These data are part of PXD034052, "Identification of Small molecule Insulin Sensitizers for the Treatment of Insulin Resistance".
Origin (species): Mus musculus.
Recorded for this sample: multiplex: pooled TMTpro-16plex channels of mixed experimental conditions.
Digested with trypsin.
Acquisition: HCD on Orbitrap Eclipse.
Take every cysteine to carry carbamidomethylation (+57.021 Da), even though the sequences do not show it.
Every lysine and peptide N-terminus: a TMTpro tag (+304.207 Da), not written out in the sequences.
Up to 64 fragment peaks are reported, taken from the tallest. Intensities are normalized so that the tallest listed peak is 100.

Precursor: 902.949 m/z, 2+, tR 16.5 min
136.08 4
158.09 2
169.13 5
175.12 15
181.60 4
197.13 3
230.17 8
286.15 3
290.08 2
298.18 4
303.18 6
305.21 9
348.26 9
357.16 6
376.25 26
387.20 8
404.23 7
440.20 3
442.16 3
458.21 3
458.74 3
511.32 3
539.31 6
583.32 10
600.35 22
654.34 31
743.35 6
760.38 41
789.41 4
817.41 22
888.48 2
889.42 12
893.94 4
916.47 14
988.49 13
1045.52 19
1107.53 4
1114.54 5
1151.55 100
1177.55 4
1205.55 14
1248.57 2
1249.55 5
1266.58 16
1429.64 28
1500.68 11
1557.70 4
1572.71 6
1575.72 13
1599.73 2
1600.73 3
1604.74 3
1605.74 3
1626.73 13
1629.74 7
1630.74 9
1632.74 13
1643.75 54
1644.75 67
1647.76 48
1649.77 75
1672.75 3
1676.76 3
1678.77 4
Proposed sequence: AYDYVECPVTGAR
How sure: 99%
Competing matches: none
Share of listed intensity explained: 57% | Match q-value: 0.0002 | Protein match: Holocytochrome c-type synthase (Hccs, P53702) | Protein positions: 64-76 | Order not fixed by the main ion series: P8-V9, G11-A12
Ion assignments:
136.08 → imm Y
158.09 → y1-NH3
169.13 → internal-PV-CO
175.12 → y1
197.13 → internal-PV
286.15 → y3-NH3
290.08 → internal-EC
298.18 → internal-PVT
303.18 → y3
305.21 → cleaved tag
348.26 → a1
357.16 → internal-CPV
376.25 → b1
387.20 → y4-NH3
404.23 → y4
442.16 → internal-YDY
458.21 → internal-CPVT
511.32 → a2
539.31 → b2
583.32 → y6-NH3
600.35 → y6
654.34 → b3
743.35 → y7-NH3
760.38 → y7
789.41 → a4
817.41 → b4
888.48 → a5
889.42 → y8
893.94 → p-H2O²⁺
916.47 → b5
988.49 → y9
1045.52 → b6
1151.55 → y10
1177.55 → a7
1205.55 → b7
1248.57 → y11-H2O
1249.55 → y11-NH3
1266.58 → y11
1429.64 → y12